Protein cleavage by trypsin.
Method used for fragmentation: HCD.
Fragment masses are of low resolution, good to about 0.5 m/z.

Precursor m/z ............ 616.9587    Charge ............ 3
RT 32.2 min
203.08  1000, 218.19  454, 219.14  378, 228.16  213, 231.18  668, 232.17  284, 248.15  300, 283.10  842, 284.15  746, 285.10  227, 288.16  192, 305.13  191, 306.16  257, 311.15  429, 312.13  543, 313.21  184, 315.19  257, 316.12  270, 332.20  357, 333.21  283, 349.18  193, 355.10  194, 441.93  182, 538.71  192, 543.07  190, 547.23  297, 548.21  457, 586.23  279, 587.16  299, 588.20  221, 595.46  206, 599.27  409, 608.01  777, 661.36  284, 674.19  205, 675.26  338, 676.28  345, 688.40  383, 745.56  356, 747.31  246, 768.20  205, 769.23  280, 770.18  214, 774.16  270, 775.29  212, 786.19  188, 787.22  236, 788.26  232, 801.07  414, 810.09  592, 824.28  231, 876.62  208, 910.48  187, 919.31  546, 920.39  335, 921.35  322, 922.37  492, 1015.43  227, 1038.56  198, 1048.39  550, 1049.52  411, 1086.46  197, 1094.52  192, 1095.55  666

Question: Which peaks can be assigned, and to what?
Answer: y2 = 248.15 | y3 = 349.18 | y6 = 548.21 | y7 = 661.36 | y8 = 824.28 | y10++ = 538.71 | y11++ = 595.46 | y13++ = 688.40 | y14++ = 745.56 | y15++ = 810.09 | b2 = 231.18 | a2 = 203.08 | a3 = 332.20

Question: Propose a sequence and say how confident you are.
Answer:
1) TEENGELDHYIGAATTK	0.99

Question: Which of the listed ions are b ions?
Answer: b2.